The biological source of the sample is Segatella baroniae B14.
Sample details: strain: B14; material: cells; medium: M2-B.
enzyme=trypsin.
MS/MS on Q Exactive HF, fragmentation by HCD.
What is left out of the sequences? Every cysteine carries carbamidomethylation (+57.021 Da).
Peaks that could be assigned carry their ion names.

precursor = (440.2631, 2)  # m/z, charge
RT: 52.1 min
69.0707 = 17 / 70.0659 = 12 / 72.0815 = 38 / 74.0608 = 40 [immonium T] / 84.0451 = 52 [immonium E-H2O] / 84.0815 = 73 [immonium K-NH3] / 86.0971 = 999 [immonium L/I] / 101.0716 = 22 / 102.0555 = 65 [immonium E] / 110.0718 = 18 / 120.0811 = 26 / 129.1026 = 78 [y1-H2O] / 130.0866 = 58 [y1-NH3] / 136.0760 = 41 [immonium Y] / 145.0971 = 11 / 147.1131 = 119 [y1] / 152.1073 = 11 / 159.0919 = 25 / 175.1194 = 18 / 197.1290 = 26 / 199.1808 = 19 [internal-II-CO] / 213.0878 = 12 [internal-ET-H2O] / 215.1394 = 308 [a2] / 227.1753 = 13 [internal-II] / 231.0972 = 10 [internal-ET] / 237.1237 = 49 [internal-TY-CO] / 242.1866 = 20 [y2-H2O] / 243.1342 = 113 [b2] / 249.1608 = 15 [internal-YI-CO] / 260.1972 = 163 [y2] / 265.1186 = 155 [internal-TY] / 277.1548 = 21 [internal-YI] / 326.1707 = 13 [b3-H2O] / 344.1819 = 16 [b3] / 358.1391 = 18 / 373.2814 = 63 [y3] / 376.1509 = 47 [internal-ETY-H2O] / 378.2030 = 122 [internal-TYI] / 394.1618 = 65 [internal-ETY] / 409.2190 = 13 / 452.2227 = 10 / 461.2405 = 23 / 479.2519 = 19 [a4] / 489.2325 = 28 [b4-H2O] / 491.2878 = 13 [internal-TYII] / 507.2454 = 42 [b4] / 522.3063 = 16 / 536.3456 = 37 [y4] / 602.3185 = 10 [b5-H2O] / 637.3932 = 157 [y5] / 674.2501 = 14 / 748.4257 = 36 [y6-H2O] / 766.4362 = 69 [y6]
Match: LETYIIK
Probability correct: 99%
Theoretical neutral mass: 878.5113 Da; Error: +0.4 ppm; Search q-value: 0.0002; Organism: Segatella baroniae; Observed mass: 878.512 Da